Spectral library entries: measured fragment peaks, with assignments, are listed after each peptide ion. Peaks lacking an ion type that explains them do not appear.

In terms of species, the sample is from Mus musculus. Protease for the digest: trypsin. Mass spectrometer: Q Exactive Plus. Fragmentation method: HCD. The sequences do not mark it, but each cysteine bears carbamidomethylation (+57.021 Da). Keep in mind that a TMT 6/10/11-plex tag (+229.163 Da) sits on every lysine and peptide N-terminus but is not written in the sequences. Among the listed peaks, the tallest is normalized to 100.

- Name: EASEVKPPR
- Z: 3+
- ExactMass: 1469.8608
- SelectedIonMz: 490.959
peak  m/z  Relative %  label
1  102.055  6  Imm-E
2  112.087  8  Imm-R-NH3
3  158.092  6  y1-NH3
4  175.118  32  y1
5  230.170  100  intact tag
6  255.144  15  y2-NH3
7  272.171  6  y2
8  331.217  10  a1
9  352.197  27  y3-NH3
10  359.211  17  b1
11  363.744  5  y4++
12  369.223  23  y3
13  413.277  13  y5++
14  430.249  7  b2
15  484.955  3  precursor-H2O+++
16  499.270  4  b3-H2O
17  517.280  8  b3
18  551.828  54  b6++
19  556.834  12  y8++
20  618.328  5  a4
21  646.320  23  b4
22  745.392  9  b5
23  1112.656  4  y8
Confidence: 99%

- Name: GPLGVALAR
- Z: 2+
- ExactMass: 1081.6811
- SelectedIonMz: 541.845
peak  m/z  Relative %  label
1  112.087  12  Imm-R-NH3
2  158.092  28  y1-NH3
3  175.118  100  y1
4  229.128  17  y2-NH3
5  230.169  90  intact tag
6  259.195  8  a1
7  287.190  22  b1
8  342.211  8  y3-NH3
9  469.331  6  a3
10  497.324  6  b3
11  532.840  5  precursor-H2O++
12  554.347  32  b4
13  586.363  8  y6
14  696.459  5  a6
15  724.452  46  b6
16  796.499  13  y8
17  837.535  12  b7
Confidence: 99%

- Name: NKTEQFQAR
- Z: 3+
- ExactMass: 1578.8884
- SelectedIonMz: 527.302
peak  m/z  Relative %  label
1  101.071  20  Imm-Q
2  112.087  7  Imm-R-NH3
3  120.081  47  Imm-F
4  158.092  37  y1-NH3
5  175.118  97  y1
6  229.129  16  y2-NH3
7  230.169  81  intact tag
8  246.155  13  y2
9  276.133  10  QF internal
10  316.217  8  a1
11  344.212  19  b1
12  351.238  18  b2++
13  401.762  19  b3++
14  466.283  79  b4++
15  521.283  12  y4
16  521.627  17  precursor-NH3+++
17  530.312  100  b5++
18  603.846  34  b6++
19  618.844  7  y8++
20  649.339  26  y5
21  667.875  36  b7++
22  778.378  10  y6
23  879.424  11  y7
Confidence: 99%

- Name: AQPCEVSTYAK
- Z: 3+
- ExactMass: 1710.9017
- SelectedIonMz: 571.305
peak  m/z  Relative %  label
1  102.055  11  Imm-E
2  136.075  59  Imm-Y
3  230.169  40  intact tag
4  258.090  6  PC internal
5  273.211  4  a1
6  290.079  5  CE internal
7  301.206  17  b1
8  376.274  43  y1
9  387.131  9  PCE internal
10  401.270  9  a2
11  412.238  4  b2-NH3
12  429.265  100  b2
13  447.312  65  y2
14  610.375  25  y3
15  658.350  5  a4
16  686.347  15  b4
17  711.422  10  y4
18  787.395  13  a5
19  798.454  17  y5
20  815.389  40  b5
21  914.461  5  b6
Confidence: 99%

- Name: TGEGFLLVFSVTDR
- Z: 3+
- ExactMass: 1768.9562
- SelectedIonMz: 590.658
peak  m/z  Relative %  label
1  112.087  3  Imm-R-NH3
2  120.081  84  Imm-F
3  158.092  8  y1-NH3
4  159.112  6  SV-CO internal
5  175.118  64  y1
6  185.164  10  LV-CO internal
7  187.107  4  SV internal
8  199.180  4  LL-CO internal
9  201.122  4  VT internal
10  207.112  6  FS-CO internal
11  213.159  4  LV internal
12  217.081  6  TD internal
13  217.097  2  FS-H2O internal
14  219.148  9  VF-CO internal
15  227.175  4  LL internal
16  230.169  18  intact tag
17  235.107  5  FS internal
18  247.143  6  VF internal
19  273.118  7  y2-NH3
20  288.154  3  SVT internal
21  290.145  6  y2
22  331.217  5  b1
23  374.165  12  y3-NH3
24  388.239  4  b2
25  391.192  11  y3
26  489.286  3  a3
27  490.260  14  y4
28  517.281  14  b3
29  559.282  2  y5-H2O
30  574.302  48  b4
31  577.292  42  y5
32  693.374  40  a5
33  703.361  2  b5-H2O
34  706.349  5  y6-H2O
35  707.337  2  y6-NH3
36  721.369  100  b5
37  724.359  63  y6
38  806.459  16  a6
39  823.427  29  y7
40  834.452  77  b6
41  919.540  3  a7
42  936.511  10  y8
43  947.535  25  b7
44  1046.598  3  b8
Confidence: 99%